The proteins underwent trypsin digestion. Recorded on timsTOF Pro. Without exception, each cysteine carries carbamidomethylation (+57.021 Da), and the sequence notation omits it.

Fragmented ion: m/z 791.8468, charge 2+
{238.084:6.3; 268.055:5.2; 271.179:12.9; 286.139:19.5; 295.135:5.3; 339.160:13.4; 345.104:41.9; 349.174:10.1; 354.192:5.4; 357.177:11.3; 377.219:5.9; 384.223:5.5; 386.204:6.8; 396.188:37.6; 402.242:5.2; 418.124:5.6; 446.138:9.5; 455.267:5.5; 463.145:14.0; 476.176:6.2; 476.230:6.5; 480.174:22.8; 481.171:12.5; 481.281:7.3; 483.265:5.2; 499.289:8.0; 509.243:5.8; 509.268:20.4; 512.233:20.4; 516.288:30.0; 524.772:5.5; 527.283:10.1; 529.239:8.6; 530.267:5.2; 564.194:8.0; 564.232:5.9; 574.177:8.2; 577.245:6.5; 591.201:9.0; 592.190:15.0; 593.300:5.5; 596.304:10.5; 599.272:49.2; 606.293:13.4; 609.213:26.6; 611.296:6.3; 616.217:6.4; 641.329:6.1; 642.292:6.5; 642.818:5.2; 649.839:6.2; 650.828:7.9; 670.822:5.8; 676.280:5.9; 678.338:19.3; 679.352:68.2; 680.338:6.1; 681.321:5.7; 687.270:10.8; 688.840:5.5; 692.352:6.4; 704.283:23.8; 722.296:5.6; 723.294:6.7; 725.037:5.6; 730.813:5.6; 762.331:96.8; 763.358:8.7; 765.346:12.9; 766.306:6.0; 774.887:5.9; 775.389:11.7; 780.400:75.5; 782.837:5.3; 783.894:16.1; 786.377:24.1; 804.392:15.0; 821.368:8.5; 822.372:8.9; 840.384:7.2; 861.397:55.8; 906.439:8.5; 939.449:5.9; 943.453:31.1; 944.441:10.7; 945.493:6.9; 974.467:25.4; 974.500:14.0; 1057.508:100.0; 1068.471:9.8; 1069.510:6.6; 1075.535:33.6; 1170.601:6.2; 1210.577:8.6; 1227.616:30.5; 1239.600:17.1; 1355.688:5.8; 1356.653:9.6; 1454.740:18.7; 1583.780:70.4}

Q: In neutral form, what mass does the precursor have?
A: The calculation (m/z − 1.00728) × 2 returns 1581.679 Da.

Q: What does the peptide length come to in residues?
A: Number of residues: 13.

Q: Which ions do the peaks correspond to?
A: 1057.508 [y9-H2O]; 762.331 [y6]; 861.397 [y7]; 599.272 [y5]; 345.104 [b3]; 1075.535 [y9]; 609.213 [b5]; 974.467 [y8]; 704.283 [b6-H2O]; 512.233 [y4]; 592.190 [b5-NH3]; 349.174 [y3]; 591.201 [b5-H2O]; 822.372 [b7 isotope]; 821.368 [b7]; 611.296 [y10-NH3^2]; 722.296 [b6]; 782.837 [parent-H2O^2]

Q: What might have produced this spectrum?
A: DNDYTLVYSYSDK
Conf.: very high, 99%
Alternative assignments: none close
Probably co-isolated: EVGAGLNYTYNNLR/2 at m/z 792.39, with 286.139 [b3]; 357.177 [b4]; 516.288 [y4]; 527.283 [b6]; 641.329 [b7]; 679.352 [y5]; 780.400 [y6]; 804.392 [b8]; 1227.616 [y10]; 1454.740 [y13]